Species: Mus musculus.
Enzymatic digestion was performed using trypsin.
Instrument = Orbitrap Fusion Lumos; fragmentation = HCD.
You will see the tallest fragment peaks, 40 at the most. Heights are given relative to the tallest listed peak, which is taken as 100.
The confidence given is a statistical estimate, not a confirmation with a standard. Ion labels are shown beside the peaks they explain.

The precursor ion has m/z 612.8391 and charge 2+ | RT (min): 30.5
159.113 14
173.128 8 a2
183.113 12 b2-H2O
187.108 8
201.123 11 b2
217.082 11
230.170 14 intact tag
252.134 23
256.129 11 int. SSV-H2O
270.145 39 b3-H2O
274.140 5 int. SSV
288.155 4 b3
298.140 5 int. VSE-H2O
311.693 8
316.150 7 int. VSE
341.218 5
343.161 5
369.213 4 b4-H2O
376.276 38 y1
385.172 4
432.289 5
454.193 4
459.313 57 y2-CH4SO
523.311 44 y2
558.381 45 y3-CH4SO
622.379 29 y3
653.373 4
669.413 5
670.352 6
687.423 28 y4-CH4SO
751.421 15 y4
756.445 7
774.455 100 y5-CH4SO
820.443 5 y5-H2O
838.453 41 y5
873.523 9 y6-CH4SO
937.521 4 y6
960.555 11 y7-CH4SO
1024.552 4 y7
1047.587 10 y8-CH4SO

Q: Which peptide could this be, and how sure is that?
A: ISSVSEVM(+15.99)K(+229.16) (99%)

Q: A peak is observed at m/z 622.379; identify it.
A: The m/z 622.379 peak is y3, meaning the last 3 residues (VMK), charge 1+.

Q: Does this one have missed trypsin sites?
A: There are none.

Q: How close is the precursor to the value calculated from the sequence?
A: +0.2 ppm, based on a calculated m/z of 612.8390.

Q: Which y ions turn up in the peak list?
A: y1, y2, y3, y4, y5, y6 and y7.